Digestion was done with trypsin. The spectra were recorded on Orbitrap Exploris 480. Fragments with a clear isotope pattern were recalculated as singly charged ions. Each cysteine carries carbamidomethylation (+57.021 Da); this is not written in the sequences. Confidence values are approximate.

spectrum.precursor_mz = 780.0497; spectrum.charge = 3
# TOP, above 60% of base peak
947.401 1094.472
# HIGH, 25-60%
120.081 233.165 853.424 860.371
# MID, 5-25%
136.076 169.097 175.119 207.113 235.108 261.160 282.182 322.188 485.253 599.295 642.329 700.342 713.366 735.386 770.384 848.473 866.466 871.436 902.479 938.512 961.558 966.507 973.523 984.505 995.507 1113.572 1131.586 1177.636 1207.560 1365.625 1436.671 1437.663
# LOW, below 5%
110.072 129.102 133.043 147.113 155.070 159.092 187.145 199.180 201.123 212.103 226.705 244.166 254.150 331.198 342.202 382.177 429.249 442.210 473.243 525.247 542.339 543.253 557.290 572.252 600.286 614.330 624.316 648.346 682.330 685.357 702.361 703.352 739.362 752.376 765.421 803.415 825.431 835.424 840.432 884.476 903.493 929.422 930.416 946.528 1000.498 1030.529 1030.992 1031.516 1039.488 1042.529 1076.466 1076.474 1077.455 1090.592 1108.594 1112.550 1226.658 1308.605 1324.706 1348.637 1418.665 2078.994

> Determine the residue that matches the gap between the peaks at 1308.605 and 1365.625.
Here the gap is 57.020, a match for glycine (G) with its residue mass of 57.021.

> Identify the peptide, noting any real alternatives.
#1 IFPALCTVAGTIFSCTNYFR: 99%

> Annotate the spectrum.
120.08 → imm. F
133.04 → imm. C(cam)
136.08 → imm. Y
169.10 → int PA
175.12 → y1+
201.12 → int TV
207.11 → int FS-CO
233.17 → a2+
235.11 → int FS
261.16 → b2+
282.18 → int PAL
322.19 → y2+
429.25 → b4+
442.21 → int PALC
485.25 → y3+
542.34 → b5+
599.30 → y4+
642.33 → int PALCTV
682.33 → y5-H2O+
700.34 → y5+
702.36 → b6+
803.42 → b7+
860.37 → y6+
884.48 → b8-H2O+
902.48 → b8+
947.40 → y7+
973.52 → b9+
1030.53 → b10+
1030.99 → y18-NH3++
1039.49 → y18++
1076.47 → y8-H2O+
1077.46 → y8-NH3+
1094.47 → y8+
1113.57 → b11-H2O+
1131.59 → b11+
1207.56 → y9+
1226.66 → b12-H2O+
1308.61 → y10+
1365.63 → y11+
1418.67 → y12-H2O+
1436.67 → y12+
1437.66 → y12+ isotope

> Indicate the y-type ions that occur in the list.
y1, y2, y3, y4, y5, y6, y7, y8, y9, y10, y11, y12 and y18.

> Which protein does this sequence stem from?
Choline/ethanolaminephosphotransferase 1 (CEPT1, Q9Y6K0), residues 248 to 267.